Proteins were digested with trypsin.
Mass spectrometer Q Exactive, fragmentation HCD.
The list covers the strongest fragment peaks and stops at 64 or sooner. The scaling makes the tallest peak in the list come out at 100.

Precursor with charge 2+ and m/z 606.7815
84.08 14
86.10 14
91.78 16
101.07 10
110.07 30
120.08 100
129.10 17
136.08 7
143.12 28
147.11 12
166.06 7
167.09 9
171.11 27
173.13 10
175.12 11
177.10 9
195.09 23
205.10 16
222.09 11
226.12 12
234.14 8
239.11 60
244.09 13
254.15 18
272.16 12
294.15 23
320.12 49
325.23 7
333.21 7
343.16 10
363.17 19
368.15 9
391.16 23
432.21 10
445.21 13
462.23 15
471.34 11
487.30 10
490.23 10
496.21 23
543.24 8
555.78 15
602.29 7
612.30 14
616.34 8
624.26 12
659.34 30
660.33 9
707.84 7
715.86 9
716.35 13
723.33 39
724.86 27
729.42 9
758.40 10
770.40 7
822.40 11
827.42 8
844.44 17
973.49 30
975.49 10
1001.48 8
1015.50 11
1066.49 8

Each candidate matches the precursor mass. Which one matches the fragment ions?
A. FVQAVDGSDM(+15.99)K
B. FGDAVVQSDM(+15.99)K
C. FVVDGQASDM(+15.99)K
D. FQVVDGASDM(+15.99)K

B fits best. b and y ion matches: 4 for A, 10 for B, 3 for C and 4 for D.

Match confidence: very strong, 99%
What each peak is:
imm. K-NH3 84.08
imm. Q 101.07
imm. F 120.08
y1-H2O 129.10
y1 147.11
a2 177.10
b2 205.10
GDA internal 244.09
y2 294.15
b3 320.12
GDAV internal 343.16
a4 363.17
b4 391.16
y4-CH4SO 432.21
a5 462.23
b5 490.23
y4 496.21
y5 624.26
y6-CH4SO 659.34
y6 723.33
y7-CH4SO 758.40
y7 822.40
Likely co-fragmented peptide: THEDIEAQIR (2+, m/z 606.30): y1 175.12, b2 239.11, b3 368.15, y4 487.30, y5 616.34, y6 729.42, y7 844.44, y8 973.49